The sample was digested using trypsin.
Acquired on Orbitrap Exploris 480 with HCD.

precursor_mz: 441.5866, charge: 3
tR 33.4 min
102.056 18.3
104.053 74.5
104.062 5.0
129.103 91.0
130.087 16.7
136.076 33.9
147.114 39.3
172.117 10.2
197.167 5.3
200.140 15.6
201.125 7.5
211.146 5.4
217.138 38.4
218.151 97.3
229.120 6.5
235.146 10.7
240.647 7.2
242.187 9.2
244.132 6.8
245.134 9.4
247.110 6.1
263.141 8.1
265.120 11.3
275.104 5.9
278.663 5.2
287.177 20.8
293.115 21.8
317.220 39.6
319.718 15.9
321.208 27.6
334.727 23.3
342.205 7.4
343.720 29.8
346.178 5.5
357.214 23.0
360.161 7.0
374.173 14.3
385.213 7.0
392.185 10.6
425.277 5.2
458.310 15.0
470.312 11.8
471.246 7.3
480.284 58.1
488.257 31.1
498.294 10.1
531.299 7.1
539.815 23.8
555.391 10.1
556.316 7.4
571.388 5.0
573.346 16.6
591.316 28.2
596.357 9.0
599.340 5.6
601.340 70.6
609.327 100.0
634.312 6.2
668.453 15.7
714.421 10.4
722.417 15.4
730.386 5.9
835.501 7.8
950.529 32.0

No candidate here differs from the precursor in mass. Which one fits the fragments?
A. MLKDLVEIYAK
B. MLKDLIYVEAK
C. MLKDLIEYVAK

Option C, MLKDLIEYVAK. A count of matched b and y ions gives 10 for A, 12 for B and 15 for C.

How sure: near certain, 99%
Identified fragments: 102.056: imm E, 104.053: imm M, 129.103: y1-H2O, 130.087: y1-NH3, 136.076: imm Y, 147.114: y1, 200.140: y2-H2O, 201.125: y2-NH3, 217.138: a2, 218.151: y2, 229.120: int. DL, 235.146: int. YV-CO, 240.647: y4++, 242.187: int. LK, 244.132: int. KD, 245.134: b2, 263.141: int. YV, 265.120: int. EY-CO, 275.104: int. EY-H2O, 293.115: int. EY, 317.220: y3, 342.205: int. DLI, 357.214: int. LKD, 374.173: int. EYV-H2O, 392.185: int. EYV, 471.246: int. DLIE, 480.284: y4, 488.257: b4, 531.299: y9-NH3++, 539.815: y9++, 573.346: a5, 591.316: y5-H2O, 596.357: y10++, 601.340: b5, 609.327: y5, 714.421: b6, 722.417: y6, 835.501: y7, 950.529: y8